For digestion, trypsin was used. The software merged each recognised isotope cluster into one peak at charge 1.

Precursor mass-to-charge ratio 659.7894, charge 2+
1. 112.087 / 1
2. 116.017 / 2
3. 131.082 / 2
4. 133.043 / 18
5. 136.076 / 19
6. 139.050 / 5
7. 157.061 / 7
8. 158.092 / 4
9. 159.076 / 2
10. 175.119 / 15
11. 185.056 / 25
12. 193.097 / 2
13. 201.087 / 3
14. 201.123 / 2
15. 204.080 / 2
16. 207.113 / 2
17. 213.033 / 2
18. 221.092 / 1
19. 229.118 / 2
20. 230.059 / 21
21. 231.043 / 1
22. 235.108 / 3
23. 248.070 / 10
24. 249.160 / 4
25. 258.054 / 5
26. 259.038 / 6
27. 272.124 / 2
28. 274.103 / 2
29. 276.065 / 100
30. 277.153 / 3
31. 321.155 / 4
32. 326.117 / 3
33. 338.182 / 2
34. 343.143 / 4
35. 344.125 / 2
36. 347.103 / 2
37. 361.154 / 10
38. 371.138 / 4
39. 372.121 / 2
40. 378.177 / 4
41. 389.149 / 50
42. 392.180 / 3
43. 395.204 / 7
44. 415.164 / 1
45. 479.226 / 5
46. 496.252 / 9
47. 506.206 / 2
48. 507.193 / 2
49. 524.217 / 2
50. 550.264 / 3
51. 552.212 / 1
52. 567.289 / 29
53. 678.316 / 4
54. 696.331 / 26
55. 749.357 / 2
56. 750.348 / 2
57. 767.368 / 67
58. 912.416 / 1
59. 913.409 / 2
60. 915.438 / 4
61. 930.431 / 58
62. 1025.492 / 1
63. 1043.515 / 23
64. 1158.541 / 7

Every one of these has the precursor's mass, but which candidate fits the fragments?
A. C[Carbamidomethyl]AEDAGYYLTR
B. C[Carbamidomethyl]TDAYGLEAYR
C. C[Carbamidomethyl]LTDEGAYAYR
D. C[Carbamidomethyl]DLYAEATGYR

C[Carbamidomethyl]DLYAEATGYR, candidate D. Matched fragment ions of the b and y series: 2 for A, 3 for B, 3 for C and 13 for D.

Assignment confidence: 99%
Ion assignments: 112.087: imm(R-NH3), 131.082: int(TG-CO), 133.043: a1, 136.076: imm(Y), 158.092: y1-NH3, 159.076: int(TG), 175.119: y1, 193.097: int(GY-CO), 201.087: int(AE), 201.123: int(DL-CO), 207.113: int(YA-CO), 221.092: int(GY), 229.118: int(DL), 235.108: int(YA), 248.070: a2, 249.160: int(LY-CO), 258.054: b2-H2O, 272.124: int(AEA), 276.065: b2, 277.153: int(LY), 321.155: y2-NH3, 338.182: y2, 361.154: a3, 371.138: b3-H2O, 378.177: y3-NH3, 389.149: b3, 392.180: int(DLY), 395.204: y3, 479.226: y4-NH3, 496.252: y4, 524.217: a4, 550.264: y5-NH3, 552.212: b4, 567.289: y5, 678.316: y6-H2O, 696.331: y6, 749.357: y7-H2O, 750.348: y7-NH3, 767.368: y7, 912.416: y8-H2O, 913.409: y8-NH3, 930.431: y8, 1043.515: y9, 1158.541: y10